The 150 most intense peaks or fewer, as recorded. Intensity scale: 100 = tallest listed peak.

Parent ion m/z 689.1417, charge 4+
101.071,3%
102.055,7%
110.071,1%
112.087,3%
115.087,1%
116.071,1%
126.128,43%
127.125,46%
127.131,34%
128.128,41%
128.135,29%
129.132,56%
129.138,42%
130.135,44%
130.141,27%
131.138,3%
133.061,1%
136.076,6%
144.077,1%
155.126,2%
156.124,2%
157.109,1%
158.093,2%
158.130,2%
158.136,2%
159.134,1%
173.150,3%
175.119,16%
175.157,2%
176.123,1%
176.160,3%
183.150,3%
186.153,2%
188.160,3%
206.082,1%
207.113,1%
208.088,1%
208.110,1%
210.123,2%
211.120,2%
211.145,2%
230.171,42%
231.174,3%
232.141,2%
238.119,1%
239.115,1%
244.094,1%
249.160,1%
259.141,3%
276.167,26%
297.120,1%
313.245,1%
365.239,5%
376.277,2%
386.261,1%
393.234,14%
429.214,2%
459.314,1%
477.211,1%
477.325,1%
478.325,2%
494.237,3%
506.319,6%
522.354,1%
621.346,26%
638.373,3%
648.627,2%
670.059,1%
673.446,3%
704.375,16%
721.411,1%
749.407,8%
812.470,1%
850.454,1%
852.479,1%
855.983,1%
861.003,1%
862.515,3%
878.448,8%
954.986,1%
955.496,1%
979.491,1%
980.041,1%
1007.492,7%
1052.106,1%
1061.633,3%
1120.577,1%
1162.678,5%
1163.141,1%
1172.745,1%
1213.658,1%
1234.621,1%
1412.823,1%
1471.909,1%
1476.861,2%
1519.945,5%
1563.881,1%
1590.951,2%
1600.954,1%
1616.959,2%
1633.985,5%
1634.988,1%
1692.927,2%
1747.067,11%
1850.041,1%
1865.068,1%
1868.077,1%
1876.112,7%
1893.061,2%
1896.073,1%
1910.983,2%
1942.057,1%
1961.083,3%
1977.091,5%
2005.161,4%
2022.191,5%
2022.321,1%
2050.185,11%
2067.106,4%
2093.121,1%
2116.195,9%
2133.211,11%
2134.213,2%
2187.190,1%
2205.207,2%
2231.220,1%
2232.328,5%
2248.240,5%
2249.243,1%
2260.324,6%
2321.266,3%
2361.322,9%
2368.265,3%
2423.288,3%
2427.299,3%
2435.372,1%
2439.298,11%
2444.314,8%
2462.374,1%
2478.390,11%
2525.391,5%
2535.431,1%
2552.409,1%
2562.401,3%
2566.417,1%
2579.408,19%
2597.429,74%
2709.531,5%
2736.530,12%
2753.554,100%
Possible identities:
1. [TMT6plex]-YIDQEELNK[TMT6plex]TK[TMT6plex]PIW[Dioxidation]TR (good, 90%)
Molecular formula: C116[13C]12H204N27[15N]3O36; Calculated mass: 2752.5368 Da; Mass error: +0.3 ppm; Bond coverage: 14 of 15; Precursor neutral mass: 2752.538 Da; Stretches of unproven order: P12-I13
What each peak is:
101.071 → Imm-Q
102.055 → Imm-E
112.087 → Imm-R-NH3
126.128 → reporter ion
127.125 → reporter ion
127.131 → reporter ion
128.128 → reporter ion
128.135 → reporter ion
129.132 → reporter ion
129.138 → reporter ion
130.135 → reporter ion
130.141 → reporter ion
131.138 → reporter ion
136.076 → Imm-Y
157.109 → y1-H2O
158.093 → y1-NH3
175.119 → y1
176.123 → y1 isotope
183.150 → internal PI-CO
211.145 → internal PI
230.171 → whole tag
231.174 → whole tag isotope
244.094 → internal DQ
259.141 → y2-NH3
276.167 → y2
365.239 → a1
393.234 → b1
429.214 → internal PIW[Dioxidation]
459.314 → internal K[TMT6plex]T
477.211 → y3-NH3
478.325 → a2
494.237 → y3
506.319 → b2
621.346 → b3
704.375 → y5
721.411 → a4
749.407 → b4
850.454 → a5
878.448 → b5
979.491 → a6
1007.492 → b6
1061.633 → y6
1120.577 → b7
1162.678 → y7
1234.621 → b8
1519.945 → y8
1616.959 → y9-NH3
1633.985 → y9
1634.988 → y9 isotope
1692.927 → b10
1747.067 → y10
1876.112 → y11
2005.161 → y12
2022.191 → a11
2050.185 → b11
2116.195 → y13-NH3
2133.211 → y13
2134.213 → y13 isotope
2231.220 → y14-NH3
2232.328 → a13
2248.240 → y14
2249.243 → y14 isotope
2260.324 → b13
2361.322 → y15
2478.390 → b14
2562.401 → b15-NH3
2753.554 → p

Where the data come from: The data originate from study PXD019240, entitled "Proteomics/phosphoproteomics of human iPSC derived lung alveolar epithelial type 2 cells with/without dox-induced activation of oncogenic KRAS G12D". The biological source of the sample is Homo sapiens. The sample: strain: iPSC line with NKX2-1 GFP and SFTPC tdTomato reporters; material: iPSC-derived alveolar epithelial type 2 cells; genotype: doxycycline-inducible KRAS G12D in AAVS1; extract: whole proteome; tmt mix: doxycycline vs vehicle. Peptides were generated by digestion with trypsin. The data come from Q Exactive HF-X. Where isotope peaks gave a fragment's charge, it was converted to its singly charged m/z.